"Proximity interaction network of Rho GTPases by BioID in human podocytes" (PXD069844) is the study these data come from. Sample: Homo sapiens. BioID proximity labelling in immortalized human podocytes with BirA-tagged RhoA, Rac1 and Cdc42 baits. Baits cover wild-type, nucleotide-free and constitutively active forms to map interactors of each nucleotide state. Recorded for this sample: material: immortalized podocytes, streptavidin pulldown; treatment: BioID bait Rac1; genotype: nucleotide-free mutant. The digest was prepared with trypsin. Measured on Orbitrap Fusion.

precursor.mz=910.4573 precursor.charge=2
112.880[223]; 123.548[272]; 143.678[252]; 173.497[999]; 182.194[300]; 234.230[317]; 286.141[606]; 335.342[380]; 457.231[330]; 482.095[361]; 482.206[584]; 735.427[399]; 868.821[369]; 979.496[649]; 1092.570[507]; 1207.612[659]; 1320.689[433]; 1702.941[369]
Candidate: EGVVDLDLDELNVYAR (confidence 90%)
Mods: none
Chemical formula: C79H126N20O29
Theoretical neutral mass: 1818.9000 Da
Matched intensity: 45%
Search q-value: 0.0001
Source protein: Nucleotidyltransferase MB21D2 (MB21D2, Q8IYB1)
Residues: 95-110
Species: Homo sapiens
Order not shown by the fragments: E1-V3, V4-D5, D9-E10, L11-R16
Interpreted peaks:
286.141: b3
457.231: internal DLDL
735.427: y6
979.496: y8
1092.570: y9
1207.612: y10
1320.689: y11